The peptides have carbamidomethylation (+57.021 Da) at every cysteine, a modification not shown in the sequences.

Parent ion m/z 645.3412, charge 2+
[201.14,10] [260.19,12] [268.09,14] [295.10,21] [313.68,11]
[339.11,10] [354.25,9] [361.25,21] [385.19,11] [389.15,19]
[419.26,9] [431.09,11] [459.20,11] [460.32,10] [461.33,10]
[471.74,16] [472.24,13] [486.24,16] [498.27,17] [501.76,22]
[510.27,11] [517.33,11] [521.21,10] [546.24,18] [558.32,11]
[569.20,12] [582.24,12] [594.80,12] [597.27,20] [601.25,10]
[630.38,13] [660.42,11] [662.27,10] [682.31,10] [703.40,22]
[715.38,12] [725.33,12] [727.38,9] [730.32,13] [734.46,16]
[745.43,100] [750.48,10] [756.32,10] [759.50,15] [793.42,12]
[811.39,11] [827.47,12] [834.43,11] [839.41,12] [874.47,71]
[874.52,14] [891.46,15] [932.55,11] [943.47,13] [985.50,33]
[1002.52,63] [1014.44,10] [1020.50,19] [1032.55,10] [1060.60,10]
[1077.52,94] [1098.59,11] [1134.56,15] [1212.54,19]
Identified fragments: y2 at 260.19, y5 at 517.33, y7 at 703.40, y8 at 834.43, y9 at 891.46, y10 at 1020.50, y11 at 1077.52
Match: IVGEGMADVSAIK (0.99)
Calculated mass: 1288.6697 Da; Mass error: -1.4 ppm; From protein: GDT1-like protein C17G8.08c (SPAC17G8.08c, Q10320); Location: 22-34; Organism: Schizosaccharomyces pombe; Observed mass: 1288.668 Da; Order not shown by the fragments: I1-V2, A7-D8, V9-A11, I12-K13

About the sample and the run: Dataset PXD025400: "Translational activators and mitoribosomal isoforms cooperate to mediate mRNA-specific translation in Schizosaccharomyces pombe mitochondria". The analysed material came from Schizosaccharomyces pombe 927. The sample: material: mitochondria; extract: anti-cMyc immunoprecipitate. The protein sample was treated with trypsin for digestion. Run on timsTOF Pro.